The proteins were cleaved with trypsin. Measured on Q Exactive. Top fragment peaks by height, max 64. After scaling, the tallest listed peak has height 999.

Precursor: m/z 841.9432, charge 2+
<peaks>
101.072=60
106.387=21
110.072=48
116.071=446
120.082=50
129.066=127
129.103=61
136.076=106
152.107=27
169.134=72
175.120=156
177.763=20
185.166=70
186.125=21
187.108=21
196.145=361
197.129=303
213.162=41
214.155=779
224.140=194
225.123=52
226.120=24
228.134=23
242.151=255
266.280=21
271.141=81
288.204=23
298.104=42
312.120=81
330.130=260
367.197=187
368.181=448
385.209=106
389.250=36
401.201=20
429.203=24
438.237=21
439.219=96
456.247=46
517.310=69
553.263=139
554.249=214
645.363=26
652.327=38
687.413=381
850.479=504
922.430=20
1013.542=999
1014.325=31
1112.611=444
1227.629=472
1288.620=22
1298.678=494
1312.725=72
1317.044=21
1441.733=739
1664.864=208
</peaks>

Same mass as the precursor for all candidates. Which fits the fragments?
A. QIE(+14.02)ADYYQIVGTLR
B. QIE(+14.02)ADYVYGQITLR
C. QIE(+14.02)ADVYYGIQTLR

C. Ion types: b and y; matched: 10 for A, 12 for B and 14 for C.

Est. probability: 90%
Assignments: 101.072 = a1; 136.076 = immonium Y; 175.120 = y1; 214.155 = a2; 224.140 = b2-H2O; 225.123 = b2-NH3; 242.151 = b2; 288.204 = y2; 312.120 = int E(+14.02)AD-H2O; 330.130 = int E(+14.02)AD; 367.197 = b3-H2O; 368.181 = b3-NH3; 385.209 = b3; 389.250 = y3; 438.237 = b4-H2O; 439.219 = b4-NH3; 456.247 = b4; 517.310 = y4; 553.263 = b5-H2O; 554.249 = b5-NH3; 652.327 = b6-H2O; 687.413 = y6; 850.479 = y7; 1013.542 = y8; 1112.611 = y9; 1227.629 = y10; 1298.678 = y11; 1441.733 = y12